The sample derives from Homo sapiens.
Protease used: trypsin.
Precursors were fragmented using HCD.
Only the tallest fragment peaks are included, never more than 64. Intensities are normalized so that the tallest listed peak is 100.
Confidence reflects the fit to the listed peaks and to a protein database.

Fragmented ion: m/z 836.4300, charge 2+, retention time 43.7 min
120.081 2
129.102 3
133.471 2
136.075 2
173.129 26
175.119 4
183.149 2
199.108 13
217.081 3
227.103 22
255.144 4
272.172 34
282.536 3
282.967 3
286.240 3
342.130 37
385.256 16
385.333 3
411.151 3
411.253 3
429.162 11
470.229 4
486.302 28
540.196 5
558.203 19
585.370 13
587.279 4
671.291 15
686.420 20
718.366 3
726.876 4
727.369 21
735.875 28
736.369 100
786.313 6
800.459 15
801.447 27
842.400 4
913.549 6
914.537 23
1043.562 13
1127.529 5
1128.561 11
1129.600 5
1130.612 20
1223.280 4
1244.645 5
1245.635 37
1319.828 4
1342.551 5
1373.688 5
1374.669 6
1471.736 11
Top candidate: SIPEDSELN[+0.9840]TVTLPR
Probability: 99%
Modifications: deamidation on N9 | Protein match: Sentrin-specific protease 6 (SENP6, Q9GZR1) | Species: Homo sapiens
Labelled peaks: a2+ at 173.129, y1+ at 175.119, int PE-CO at 199.108, int SE at 217.081, int PE at 227.103, y2-NH3+ at 255.144, y2+ at 272.172, int PED at 342.130, y3+ at 385.256, int PEDS at 429.162, y4+ at 486.302, int PEDSE at 558.203, y5+ at 585.370, int PEDSEL at 671.291, y6+ at 686.420, y13-H2O++ at 727.369, y13++ at 736.369, y7+ at 801.447, y8+ at 914.537, y9+ at 1043.562, y10+ at 1130.612, y11+ at 1245.635, y12+ at 1374.669, y13+ at 1471.736